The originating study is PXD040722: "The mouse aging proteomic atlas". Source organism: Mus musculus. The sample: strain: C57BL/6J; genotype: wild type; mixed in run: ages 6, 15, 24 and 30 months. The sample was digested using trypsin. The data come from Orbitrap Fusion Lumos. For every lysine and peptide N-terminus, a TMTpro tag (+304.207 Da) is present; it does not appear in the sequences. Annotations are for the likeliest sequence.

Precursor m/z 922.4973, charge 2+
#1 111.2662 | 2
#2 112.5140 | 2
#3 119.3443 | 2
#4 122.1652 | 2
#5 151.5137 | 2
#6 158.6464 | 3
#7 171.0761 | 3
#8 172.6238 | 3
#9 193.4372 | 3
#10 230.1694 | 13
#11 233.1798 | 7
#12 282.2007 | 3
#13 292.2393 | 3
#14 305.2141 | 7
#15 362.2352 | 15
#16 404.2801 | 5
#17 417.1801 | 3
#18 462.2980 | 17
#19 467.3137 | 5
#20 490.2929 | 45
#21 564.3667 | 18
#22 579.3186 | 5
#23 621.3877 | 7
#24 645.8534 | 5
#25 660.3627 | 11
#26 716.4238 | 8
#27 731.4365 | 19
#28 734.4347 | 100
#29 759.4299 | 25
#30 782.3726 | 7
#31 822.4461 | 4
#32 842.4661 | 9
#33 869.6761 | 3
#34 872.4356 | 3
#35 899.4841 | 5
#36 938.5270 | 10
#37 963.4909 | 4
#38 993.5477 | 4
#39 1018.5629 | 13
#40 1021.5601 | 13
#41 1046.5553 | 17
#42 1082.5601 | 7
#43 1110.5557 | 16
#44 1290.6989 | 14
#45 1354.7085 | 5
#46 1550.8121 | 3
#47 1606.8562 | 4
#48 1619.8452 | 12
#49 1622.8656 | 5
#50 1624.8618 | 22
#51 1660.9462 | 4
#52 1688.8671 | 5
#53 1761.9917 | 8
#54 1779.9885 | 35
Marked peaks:
y2 +P[Oxidation]K 564.3667
y3 +G 621.3877
y4 +P[Oxidation] 734.4347
y6 +GF 938.5270
y10 1354.7085
b1 +G 362.2352
b2 +Q 490.2929
b4 +P[Oxidation]G 660.3627
b5 +V 759.4299
b7 +M[Oxidation]G 963.4909
b8 +F 1110.5557
y4-H2O 716.4238
y7-CH4SO 1021.5601
y10-CH4SO 1290.6989
b6-CH4SO 842.4661
b7-CH4SO 899.4841
b8-CH4SO 1046.5553
a2 462.2980
a5 731.4365
a8 1082.5601
int(P[Oxidation]G) 171.0761
int(P[Oxidation]GVM[Oxidation]) 417.1801
cleaved tag 305.2141
Sequence: GQP[Oxidation]GVM[Oxidation]GFP[Oxidation]GP[Oxidation]K - 75%
Neutral mass: 1842.980 Da